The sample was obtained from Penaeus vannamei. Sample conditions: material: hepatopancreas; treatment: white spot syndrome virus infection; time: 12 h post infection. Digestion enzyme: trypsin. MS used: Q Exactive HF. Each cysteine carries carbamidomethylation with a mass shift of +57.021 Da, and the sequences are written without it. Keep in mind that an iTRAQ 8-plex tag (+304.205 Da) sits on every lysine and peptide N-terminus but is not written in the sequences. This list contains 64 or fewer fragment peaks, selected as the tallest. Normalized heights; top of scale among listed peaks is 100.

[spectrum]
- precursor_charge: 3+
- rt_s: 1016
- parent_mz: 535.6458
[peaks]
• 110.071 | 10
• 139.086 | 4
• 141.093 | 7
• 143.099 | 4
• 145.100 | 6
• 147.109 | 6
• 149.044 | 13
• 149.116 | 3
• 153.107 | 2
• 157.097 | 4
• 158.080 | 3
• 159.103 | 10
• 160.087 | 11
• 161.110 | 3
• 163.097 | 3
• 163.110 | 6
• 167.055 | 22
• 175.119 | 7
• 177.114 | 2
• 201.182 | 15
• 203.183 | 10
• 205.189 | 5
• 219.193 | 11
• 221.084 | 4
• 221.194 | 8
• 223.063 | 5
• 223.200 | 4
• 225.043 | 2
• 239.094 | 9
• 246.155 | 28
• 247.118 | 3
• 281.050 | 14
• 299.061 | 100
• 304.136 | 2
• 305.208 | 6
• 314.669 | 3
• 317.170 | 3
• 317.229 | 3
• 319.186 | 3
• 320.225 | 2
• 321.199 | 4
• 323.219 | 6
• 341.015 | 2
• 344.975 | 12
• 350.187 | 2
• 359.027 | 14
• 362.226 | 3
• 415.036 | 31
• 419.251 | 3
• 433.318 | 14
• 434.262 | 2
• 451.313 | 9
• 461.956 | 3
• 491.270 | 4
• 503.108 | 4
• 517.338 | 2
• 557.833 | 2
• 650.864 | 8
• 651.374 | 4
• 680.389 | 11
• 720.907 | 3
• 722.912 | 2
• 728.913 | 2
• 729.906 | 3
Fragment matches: 175.12 -> y1, 246.16 -> y2, 557.83 -> y7^2, 362.23 -> b1, 491.27 -> b2, 314.67 -> b3^2, 350.19 -> b4^2, 680.39 -> b7^2, 110.07 -> immonium H
Proposed sequence: GEHALKDAR
Probability correct: 90%
Modifications: only the fixed ones; Precursor error: -6.2 ppm; Cleavages seen: 6 of 8; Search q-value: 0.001; Organism: Homo sapiens; Order not shown by the fragments: L5-D7